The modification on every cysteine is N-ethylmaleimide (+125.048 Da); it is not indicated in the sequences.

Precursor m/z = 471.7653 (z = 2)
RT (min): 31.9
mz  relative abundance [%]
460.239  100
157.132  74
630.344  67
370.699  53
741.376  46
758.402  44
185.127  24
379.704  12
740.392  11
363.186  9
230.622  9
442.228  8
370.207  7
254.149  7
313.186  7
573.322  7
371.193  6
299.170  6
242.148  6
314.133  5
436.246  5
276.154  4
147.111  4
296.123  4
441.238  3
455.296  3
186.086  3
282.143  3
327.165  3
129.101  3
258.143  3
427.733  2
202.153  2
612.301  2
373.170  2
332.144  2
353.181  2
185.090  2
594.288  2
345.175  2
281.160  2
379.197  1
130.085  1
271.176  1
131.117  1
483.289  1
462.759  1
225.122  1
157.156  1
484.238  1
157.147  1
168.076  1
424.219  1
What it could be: {"ALQGIPSEK": "confident"}
Explained intensity: 93% | Bonds covered: 8 of 8 | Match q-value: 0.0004 | Neutral mass: 941.516 Da
Annotated peaks: y1-H2O (129.101), y1-NH3 (130.085), y1 (147.111), a2 (157.132), internal-PS (185.090), b2 (185.127), internal-QG (186.086), y4++ (230.622), internal-LQ (242.148), y2-H2O (258.143), y2 (276.154), internal-PSE-H2O (296.123), internal-LQG (299.170), b3 (313.186), internal-PSE (314.133), y3-H2O (345.175), b4-NH3 (353.181), y3 (363.186), b4 (370.207), y7-H2O++ (370.699), y7-NH3++ (371.193), y7++ (379.704), y8-NH3++ (427.733), y8++ (436.246), y4-H2O (442.228), a5 (455.296), y4 (460.239), parent-H2O++ (462.759), b5 (483.289), y5 (573.322), y6 (630.344), y7-H2O (740.392), y7-NH3 (741.376), y7 (758.402)

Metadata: Organisms in this study: Yarrowia lipolytica and Rhodotorula toruloides. Conditions of this sample: strain: IFO0880; material: cells; method: label-free data-dependent acquisition, Orbitrap Fusion Lumos. The proteins were cleaved with trypsin. Peptides were fragmented with HCD.